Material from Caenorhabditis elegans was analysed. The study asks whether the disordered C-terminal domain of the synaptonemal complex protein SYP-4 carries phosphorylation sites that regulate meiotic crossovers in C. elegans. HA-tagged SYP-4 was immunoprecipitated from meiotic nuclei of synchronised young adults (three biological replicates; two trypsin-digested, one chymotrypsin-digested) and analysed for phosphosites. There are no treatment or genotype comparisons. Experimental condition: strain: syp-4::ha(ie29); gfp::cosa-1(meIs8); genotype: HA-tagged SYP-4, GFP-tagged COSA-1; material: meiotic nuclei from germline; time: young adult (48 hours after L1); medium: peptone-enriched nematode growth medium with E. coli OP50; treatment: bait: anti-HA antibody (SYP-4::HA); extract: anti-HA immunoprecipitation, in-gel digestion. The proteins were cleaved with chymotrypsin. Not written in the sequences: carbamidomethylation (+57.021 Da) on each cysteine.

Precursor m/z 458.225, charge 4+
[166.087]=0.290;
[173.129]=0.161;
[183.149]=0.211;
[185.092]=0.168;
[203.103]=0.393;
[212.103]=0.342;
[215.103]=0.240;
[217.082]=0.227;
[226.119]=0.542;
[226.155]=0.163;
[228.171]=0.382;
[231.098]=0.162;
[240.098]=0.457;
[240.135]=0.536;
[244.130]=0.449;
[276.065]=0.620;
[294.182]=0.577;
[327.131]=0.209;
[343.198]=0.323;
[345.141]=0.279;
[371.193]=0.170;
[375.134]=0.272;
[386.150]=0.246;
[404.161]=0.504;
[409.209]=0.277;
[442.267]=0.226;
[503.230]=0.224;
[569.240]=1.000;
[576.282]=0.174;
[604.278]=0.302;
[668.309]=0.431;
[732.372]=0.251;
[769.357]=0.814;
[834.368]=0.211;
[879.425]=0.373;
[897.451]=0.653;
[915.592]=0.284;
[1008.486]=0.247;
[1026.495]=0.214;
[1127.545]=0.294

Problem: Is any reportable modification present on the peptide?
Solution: Nope.

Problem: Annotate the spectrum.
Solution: 166.09 [y1], 185.09 [int(TT-H2O)], 203.10 [int(TT)], 215.10 [int(VD)], 228.17 [b2], 231.10 [int(TE)], 244.13 [int(DK)], 276.07 [int(DC)], 294.18 [y2], 343.20 [int(KVD)], 375.13 [int(VDC)], 404.16 [int(CDK)], 409.21 [y3], 442.27 [b4], 503.23 [int(KVDC)], 569.24 [y4], 668.31 [y5], 769.36 [y6], 897.45 [y7], 1008.49 [y8-H2O], 1026.50 [y8], 1127.55 [y9]

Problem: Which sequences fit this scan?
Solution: VKVDCTTEKTVCDKF
ID confidence: near certain

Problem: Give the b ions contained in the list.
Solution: b2 and b4.